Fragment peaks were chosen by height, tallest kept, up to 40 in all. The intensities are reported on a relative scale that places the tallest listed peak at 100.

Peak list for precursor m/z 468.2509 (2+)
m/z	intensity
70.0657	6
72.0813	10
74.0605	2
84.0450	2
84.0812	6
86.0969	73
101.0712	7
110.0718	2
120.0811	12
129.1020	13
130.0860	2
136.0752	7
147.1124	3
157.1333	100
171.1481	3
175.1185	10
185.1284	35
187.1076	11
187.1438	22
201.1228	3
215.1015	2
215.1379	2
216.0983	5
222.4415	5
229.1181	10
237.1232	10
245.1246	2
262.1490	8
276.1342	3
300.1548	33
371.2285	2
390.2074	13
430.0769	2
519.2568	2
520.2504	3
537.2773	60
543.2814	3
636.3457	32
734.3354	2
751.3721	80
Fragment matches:
ion	m/z
y(1)	175.12
y(2)	262.15
y(3)	390.21
y(4)	537.28
y(5)	636.35
y(6)	751.37
b(2)	185.13
b(3)	300.15
y(2)-17	245.12
y(4)-17	520.25
a(2)	157.13
DV-28 internal	187.11
LD-28 internal	201.12
DV internal	215.10
QS internal	216.10
LD internal	229.12
FQ internal	276.13
V immonium	72.08
Q-17 immonium	84.05
L/I immonium	86.10
Q immonium	101.07
F immonium	120.08
Ranking:
1) ALDVFQSR (prob. 99%)
Modified residues: none; Monoisotopic mass: 934.4872 Da; Intensity explained: 84%; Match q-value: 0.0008; Order taken from the database: A1-L2

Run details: The material is from Verticillium dahliae JR2. Sample conditions: strain: JR2; material: mycelium; medium: potato dextrose medium; time: 72 h growth; extract: GFP-Trap affinity pull-down. Cleaved with trypsin. Instrument: Q Exactive HF. Processing: isotope clusters collapsed and converted to charge 1; other peaks left as measured.